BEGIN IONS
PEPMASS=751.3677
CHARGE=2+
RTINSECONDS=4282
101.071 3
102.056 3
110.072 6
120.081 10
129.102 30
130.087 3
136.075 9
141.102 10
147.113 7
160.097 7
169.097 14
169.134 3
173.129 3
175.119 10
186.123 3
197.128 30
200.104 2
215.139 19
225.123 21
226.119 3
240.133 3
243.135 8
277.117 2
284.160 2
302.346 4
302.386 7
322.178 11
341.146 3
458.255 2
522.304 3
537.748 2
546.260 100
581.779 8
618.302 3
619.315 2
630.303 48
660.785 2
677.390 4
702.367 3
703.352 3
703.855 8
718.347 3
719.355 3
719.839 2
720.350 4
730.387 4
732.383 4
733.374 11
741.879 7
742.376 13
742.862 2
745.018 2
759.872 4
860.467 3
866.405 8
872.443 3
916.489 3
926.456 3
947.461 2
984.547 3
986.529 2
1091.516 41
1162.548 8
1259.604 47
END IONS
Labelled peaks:
immonium Q 101.071
a(1) 102.056
immonium F 120.081
int. PA-CO 141.102
int. PA 169.097
y(1) 175.119
a(2) 215.139
b(2)-H2O 225.123
int. PQ 226.119
b(2) 243.135
b(3)-H2O 322.178
int. PQD 341.146
y(4) 522.304
y(9)-NH3++ 537.748
y(9)++ 546.260
y(10)++ 581.779
b(6)-NH3 619.315
y(11)++ 630.303
precursor-NH3++ 742.862
y(7) 866.405
y(9) 1091.516
y(10) 1162.548
y(11) 1259.604
Potential peptides:
1) (ac)-SLPAPQDNDFLSR, probability 0.99
Modifications: acetylation on the N-terminus; Calculated mass: 1500.7209 Da; Bond coverage: 6 of 12; Protein match: Receptor-interacting serine/threonine-protein kinase 2 (RIPK2, O43353)

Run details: The sample was obtained from Homo sapiens. The sample: material: cultured breast cancer cells; fraction: 01. Digestion was done with trypsin. Fragmentation by HCD.